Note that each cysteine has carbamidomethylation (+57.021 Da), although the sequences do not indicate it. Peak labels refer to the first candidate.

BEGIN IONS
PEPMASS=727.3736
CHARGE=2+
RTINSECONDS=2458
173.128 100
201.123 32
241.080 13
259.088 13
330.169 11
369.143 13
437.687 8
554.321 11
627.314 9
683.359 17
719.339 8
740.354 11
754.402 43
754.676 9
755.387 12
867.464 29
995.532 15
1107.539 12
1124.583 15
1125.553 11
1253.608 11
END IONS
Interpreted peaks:
mz,ion
554.321,y4
683.359,y5 +E
754.402,y6 +A
867.464,y7 +L
995.532,y8 +Q
1124.583,y9 +E
1253.608,y10 +E
627.314,y10(2+)
201.123,b2 +SI
330.169,b3 +E
1107.539,y9-NH3
173.128,a2
Possible identities:
* SIEEQLAENHRK	confident, 99%
Modifications: none
Molecular formula: C60H100N20O22
Mass error: +0.4 ppm
Explained intensity: 76%
Backbone bonds with an ion: 7 of 11
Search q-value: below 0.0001
Species: Streptococcus pneumoniae

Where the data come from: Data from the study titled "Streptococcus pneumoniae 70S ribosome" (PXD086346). The material is from Streptococcus pneumoniae TIGR4. The sample: strain: TIGR4; material: purified 70S ribosome; extract: in-gel trypsin digest, three gel slices. The enzyme used for digestion was trypsin. Measured on Q Exactive HF.